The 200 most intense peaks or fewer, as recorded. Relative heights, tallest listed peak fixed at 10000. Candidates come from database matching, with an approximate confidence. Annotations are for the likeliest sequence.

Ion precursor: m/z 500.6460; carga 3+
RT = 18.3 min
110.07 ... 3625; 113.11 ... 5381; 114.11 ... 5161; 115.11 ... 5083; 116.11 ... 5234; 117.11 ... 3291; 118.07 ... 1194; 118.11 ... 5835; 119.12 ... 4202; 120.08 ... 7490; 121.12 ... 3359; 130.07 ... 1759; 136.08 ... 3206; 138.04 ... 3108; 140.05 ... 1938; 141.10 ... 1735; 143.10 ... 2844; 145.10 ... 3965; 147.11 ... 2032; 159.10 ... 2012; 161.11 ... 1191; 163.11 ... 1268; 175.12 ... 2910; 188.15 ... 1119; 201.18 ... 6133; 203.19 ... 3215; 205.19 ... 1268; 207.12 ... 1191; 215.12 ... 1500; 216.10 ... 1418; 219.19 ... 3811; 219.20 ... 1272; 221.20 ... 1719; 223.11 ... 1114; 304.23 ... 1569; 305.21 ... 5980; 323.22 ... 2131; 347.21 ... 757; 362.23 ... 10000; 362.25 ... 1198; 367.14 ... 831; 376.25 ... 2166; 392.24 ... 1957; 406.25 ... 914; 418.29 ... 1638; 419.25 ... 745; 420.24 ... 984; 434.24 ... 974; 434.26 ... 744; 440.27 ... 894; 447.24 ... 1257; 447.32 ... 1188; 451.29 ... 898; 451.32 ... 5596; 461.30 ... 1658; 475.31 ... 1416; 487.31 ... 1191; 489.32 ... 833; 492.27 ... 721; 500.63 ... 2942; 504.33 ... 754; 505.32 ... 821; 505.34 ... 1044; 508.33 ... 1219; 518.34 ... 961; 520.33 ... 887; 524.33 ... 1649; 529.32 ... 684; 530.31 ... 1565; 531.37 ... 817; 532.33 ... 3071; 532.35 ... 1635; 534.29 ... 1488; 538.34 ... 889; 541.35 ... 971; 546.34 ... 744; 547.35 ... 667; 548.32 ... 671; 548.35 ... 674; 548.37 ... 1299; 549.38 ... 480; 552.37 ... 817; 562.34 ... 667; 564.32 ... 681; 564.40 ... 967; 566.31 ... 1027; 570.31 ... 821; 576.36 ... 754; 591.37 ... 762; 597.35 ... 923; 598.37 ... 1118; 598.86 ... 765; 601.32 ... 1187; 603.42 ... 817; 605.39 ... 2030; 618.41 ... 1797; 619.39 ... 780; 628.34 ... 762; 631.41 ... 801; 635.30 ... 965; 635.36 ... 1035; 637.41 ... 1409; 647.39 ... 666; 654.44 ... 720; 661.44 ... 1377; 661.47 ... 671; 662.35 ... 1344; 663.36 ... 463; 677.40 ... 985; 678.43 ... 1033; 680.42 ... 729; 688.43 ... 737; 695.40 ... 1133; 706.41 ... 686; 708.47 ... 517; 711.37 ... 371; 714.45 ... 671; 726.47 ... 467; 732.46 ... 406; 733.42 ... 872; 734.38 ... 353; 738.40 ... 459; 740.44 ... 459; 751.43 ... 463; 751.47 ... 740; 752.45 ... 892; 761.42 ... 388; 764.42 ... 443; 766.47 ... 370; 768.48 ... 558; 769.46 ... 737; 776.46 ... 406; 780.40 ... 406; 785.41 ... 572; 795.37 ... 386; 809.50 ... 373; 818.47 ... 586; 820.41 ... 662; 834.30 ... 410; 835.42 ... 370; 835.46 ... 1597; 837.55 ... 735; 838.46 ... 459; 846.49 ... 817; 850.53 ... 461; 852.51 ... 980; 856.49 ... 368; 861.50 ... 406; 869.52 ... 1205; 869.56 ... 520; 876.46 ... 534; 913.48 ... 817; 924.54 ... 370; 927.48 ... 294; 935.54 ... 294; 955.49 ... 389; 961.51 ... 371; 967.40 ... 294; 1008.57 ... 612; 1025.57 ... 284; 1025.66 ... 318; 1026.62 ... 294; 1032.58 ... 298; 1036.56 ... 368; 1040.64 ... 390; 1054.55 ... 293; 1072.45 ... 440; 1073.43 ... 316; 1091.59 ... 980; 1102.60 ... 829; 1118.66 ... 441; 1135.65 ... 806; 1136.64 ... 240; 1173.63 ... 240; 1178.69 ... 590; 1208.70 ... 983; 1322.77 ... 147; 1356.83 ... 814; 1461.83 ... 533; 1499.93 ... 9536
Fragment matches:
y(1) +R	175.12
y(4) +LRP	541.35
y(5) +I	654.44
y(6) +N	768.48
y(7) +T	869.52
b(1) +[iTRAQ8plex]-G	362.23
b(2) +I	475.31
b(3) +G	532.33
b(4) +V	631.41
b(6) +TN	846.49
y(5)-NH3	637.41
y(9)-NH3	1008.57
b(5)-H2O	714.45
a(2)	447.32
whole tag	305.21
tag reporter	113.11
tag reporter	114.11
tag reporter	115.11
tag reporter	116.11
tag reporter	117.11
tag reporter	118.11
tag reporter	119.12
tag reporter	121.12
Peptide: [iTRAQ8plex]-GIGVTNILRPR
Certainty: high
Modifications: an iTRAQ 8-plex tag on the N-terminus
Elemental formula: C59[13C]7H118N21[15N]O17
Monoisotopic mass: 1498.9250 Da
Share of listed intensity explained: 28%
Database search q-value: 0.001
Precursor neutral mass: 1498.916 Da

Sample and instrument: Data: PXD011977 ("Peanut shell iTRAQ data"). Source organism: Arachis hypogaea. Experimental condition: run type: fraction series; material: shell; extract: high-pH reversed-phase peptide fraction; itraq channels: mixed treatment conditions. Proteolysis was carried out with trypsin. Mass spectrometer: TripleTOF 5600.